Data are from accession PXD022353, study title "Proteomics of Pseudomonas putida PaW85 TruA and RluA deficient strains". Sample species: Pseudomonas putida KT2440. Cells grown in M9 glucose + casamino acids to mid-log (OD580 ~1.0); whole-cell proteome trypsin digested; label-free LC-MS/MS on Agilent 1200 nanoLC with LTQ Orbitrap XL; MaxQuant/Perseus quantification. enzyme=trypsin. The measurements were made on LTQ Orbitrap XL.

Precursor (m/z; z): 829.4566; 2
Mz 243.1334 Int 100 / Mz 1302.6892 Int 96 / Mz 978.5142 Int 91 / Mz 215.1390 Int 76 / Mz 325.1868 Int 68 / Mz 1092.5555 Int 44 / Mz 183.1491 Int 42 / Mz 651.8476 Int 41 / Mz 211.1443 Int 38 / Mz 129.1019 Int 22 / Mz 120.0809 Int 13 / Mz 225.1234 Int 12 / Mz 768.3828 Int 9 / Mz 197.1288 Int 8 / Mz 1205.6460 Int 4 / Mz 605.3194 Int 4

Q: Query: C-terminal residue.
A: K = lysine.

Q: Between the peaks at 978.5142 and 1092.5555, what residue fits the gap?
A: Gap: 114.0413 | Match: asparagine (N) | Residue mass: 114.0429

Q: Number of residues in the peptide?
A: The peptide has 14 residues.

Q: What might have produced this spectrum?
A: ELLPLNPLYSEELK (prob. 99%)

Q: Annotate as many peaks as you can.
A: y1-H2O (129.1019), int(LP-CO) (183.1491), int(LP) (211.1443), a2 (215.1390), b2-H2O (225.1234), b2 (243.1334), int(PLN) (325.1868), y5 (605.3194), y11^2 (651.8476), y6 (768.3828), y8 (978.5142), y9 (1092.5555), y10 (1205.6460), y11 (1302.6892)

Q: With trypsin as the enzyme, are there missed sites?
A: No, none.

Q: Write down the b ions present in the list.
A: b2.